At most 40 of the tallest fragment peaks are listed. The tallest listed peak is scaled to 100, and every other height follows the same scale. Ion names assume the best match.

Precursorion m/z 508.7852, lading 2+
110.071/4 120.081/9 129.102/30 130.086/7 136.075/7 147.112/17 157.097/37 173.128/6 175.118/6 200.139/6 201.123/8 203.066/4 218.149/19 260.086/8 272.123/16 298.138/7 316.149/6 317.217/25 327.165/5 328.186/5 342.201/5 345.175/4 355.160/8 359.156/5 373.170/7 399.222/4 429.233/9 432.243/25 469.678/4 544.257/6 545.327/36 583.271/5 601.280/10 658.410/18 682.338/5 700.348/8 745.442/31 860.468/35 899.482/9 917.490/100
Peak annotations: y1 (147.112); y2 (218.149); y3 (317.217); y4 (432.243); y5 (545.327); y6 (658.410); y7 (745.442); y8 (860.468); y9 (917.490); b2 (157.097); b3 (272.123); b4 (359.156); b7 (700.348); y1-NH3 (130.086); y2-H2O (200.139); y2-NH3 (201.123); y9-H2O (899.482); b7-H2O (682.338); a2 (129.102); int DS (203.066); int GDS (260.086); int DSL-H2O (298.138); int DSL (316.149); int LDV (328.186); int LLD (342.201); int GDSL (373.170); int LDVA (399.222); int DSLL (429.233)
Rank 1: VGDSLLDVAK (confident, 99%)
Molecular formula: C44H77N11O16
Calculated monoisotopic mass: 1015.5550 Da
Error: +0.9 ppm
Backbone bonds with an ion: 9 of 9
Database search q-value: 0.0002

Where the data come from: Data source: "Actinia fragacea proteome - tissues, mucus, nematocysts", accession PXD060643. Biological source: Actinia fragacea. The digestion used trypsin. Run on Q Exactive HF.